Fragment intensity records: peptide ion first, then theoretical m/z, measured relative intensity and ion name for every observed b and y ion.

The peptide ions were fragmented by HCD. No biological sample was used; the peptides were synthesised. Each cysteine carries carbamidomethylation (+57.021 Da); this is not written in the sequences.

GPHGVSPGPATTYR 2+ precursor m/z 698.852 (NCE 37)
155.081 [8] b2, 175.119 [16] y1, 292.140 [31] b3
338.182 [4] y2, 349.162 [32] b4, 439.230 [2] y3
448.230 [16] b5, 535.262 [12] b6, 621.815 [17] y12²⁺
670.341 [2] y13²⁺, 708.367 [7] y6, 765.389 [12] y7
862.442 [93] y8, 949.474 [94] y9, 1048.542 [32] y10
1105.564 [100] y11, 1242.623 [28] y12

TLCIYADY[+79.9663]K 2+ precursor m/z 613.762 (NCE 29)
215.139 [28] b2, 375.170 [26] b3, 390.142 [28] y2
488.254 [3] b4, 505.169 [16] y3, 506.696 [20] y7²⁺
563.238 [3] y8²⁺, 576.207 [34] y4, 739.270 [100] y5
852.354 [47] y6, 1012.385 [79] y7, 1125.469 [2] y8

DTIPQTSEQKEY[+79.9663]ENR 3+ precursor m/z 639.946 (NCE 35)
175.119 [12] y1, 217.082 [30] b2, 289.162 [21] y2
459.689 [4] y6²⁺, 523.719 [4] y7²⁺, 631.756 [9] y9²⁺
661.234 [16] y4, 682.280 [56] y10²⁺, 790.277 [25] y5
794.836 [100] y12²⁺, 918.372 [21] y6, 1175.473 [3] y8
1262.505 [18] y9, 1363.553 [22] y10

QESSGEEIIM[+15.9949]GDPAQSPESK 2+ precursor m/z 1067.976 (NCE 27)
147.113 [3] y1, 234.145 [13] y2, 258.108 [12] b2
345.140 [6] b3, 363.187 [2] y3, 432.173 [3] b4
460.240 [54] y4, 489.194 [1] b5, 547.272 [51] y5
618.237 [7] b6, 638.298 [3] y12²⁺, 675.331 [16] y6
746.368 [4] y7, 747.279 [13] b7, 843.421 [100] y8
860.363 [19] b8, 939.425 [7] y18²⁺, 958.448 [9] y9
973.447 [12] b9, 1015.469 [50] y10, 1120.483 [7] b10
1162.505 [55] y11, 1275.589 [56] y12, 1292.531 [13] b12
1388.673 [20] y13, 1460.621 [3] b14, 1517.715 [13] y14
1588.680 [4] b15, 1646.758 [2] y15, 1675.712 [4] b16
1703.779 [5] y16, 1790.811 [4] y17

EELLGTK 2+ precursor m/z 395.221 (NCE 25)
147.113 [10] y1, 248.160 [7] y2, 259.092 [6] b2
266.179 [7] y5²⁺, 305.182 [100] y3, 372.177 [1] b3
418.266 [49] y4, 531.350 [35] y5, 660.393 [4] y6

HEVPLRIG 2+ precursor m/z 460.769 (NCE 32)
267.109 [62] b2, 366.177 [45] b3, 366.711 [7] b6²⁺
458.309 [4] y4, 555.361 [89] y5, 654.430 [100] y6
783.472 [88] y7

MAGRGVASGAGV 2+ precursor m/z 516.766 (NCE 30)
118.086 [28] y1, 175.108 [100] y2, 203.085 [4] b2
246.145 [14] y3, 303.166 [11] y4, 390.198 [10] y5
394.198 [17] b9²⁺, 429.716 [11] b10²⁺, 458.227 [6] b11²⁺
461.235 [8] y6, 572.297 [18] b6, 643.334 [28] b7
730.366 [23] b8, 787.388 [48] b9, 830.448 [44] y10
858.425 [96] b10, 901.485 [6] y11, 915.447 [59] b11

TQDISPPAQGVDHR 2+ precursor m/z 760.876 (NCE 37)
175.119 [19] y1, 230.114 [36] b2, 312.178 [100] y2
345.140 [59] b3, 427.205 [4] y3, 440.225 [8] y8²⁺
488.752 [20] y9²⁺, 545.257 [3] b5, 583.295 [7] y5
782.390 [5] y7, 879.443 [20] y8, 976.496 [54] y9
1063.528 [36] y10, 1176.612 [7] y11, 1291.639 [8] y12

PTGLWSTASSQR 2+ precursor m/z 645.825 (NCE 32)
175.119 [25] y1, 199.108 [25] b2, 256.129 [36] b3
369.213 [31] b4, 390.210 [3] y3, 477.242 [14] y4
548.279 [18] y5, 555.293 [4] b5, 597.299 [3] y11²⁺
649.326 [24] y6, 736.358 [83] y7, 814.409 [3] b8
922.438 [100] y8, 1035.522 [11] y9, 1092.543 [46] y10
1193.591 [32] y11

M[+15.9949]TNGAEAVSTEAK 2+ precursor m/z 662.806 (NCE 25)
147.113 [9] y1, 218.150 [11] y2, 249.090 [100] b2
347.193 [7] y3, 363.133 [26] b3, 420.155 [9] b4
448.240 [9] y4, 491.192 [24] b5, 535.272 [65] y5
620.234 [20] b6, 634.341 [41] y6, 705.378 [61] y7
834.420 [83] y8, 905.457 [35] y9, 962.479 [83] y10
1076.522 [93] y11, 1177.570 [11] y12